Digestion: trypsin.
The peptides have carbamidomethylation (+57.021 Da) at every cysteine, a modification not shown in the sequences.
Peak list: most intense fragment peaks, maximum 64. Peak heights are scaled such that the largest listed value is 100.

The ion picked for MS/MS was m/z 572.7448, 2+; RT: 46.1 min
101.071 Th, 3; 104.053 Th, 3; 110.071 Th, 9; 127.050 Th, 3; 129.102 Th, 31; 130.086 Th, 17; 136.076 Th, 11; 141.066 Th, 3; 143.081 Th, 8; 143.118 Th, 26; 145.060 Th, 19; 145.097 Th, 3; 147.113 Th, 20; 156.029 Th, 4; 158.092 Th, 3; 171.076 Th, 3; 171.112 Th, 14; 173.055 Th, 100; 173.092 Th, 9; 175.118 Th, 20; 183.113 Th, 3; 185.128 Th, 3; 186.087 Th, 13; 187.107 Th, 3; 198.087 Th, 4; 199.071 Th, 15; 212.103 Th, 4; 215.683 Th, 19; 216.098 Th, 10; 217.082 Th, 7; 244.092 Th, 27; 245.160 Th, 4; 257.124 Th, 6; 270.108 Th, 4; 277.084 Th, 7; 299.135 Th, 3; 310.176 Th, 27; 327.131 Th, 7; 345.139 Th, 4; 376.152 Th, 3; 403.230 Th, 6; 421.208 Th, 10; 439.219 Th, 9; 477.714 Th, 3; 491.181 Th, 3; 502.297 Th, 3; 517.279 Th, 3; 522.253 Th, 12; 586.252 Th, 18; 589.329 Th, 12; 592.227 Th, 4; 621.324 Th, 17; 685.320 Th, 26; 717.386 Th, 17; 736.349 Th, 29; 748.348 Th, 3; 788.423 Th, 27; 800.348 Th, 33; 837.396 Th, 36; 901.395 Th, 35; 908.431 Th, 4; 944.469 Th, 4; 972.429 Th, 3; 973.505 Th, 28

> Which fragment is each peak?
104.053 → immonium M
129.102 → y1-H2O
130.086 → y1-NH3
136.076 → immonium Y
145.060 → a2
145.097 → internal AT-CO
147.113 → y1
173.055 → b2
173.092 → internal AT
199.071 → internal TD-H2O
216.098 → a3
217.082 → internal TD
244.092 → b3
277.084 → internal M[+15.9949]E
310.176 → y2
327.131 → b4-H2O
345.139 → b4
376.152 → internal VM[+15.9949]E
421.208 → y3-H2O
439.219 → y3
477.714 → y8-H2O(2+)
491.181 → internal DVM[+15.9949]E
522.253 → y4-CH4SO
586.252 → y4
621.324 → y5-CH4SO
685.320 → y5
736.349 → y6-CH4SO
800.348 → y6
837.396 → y7-CH4SO
901.395 → y7
908.431 → y8-CH4SO
972.429 → y8

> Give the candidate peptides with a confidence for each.
DGATDVM[+15.9949]EYK
Confidence: 99%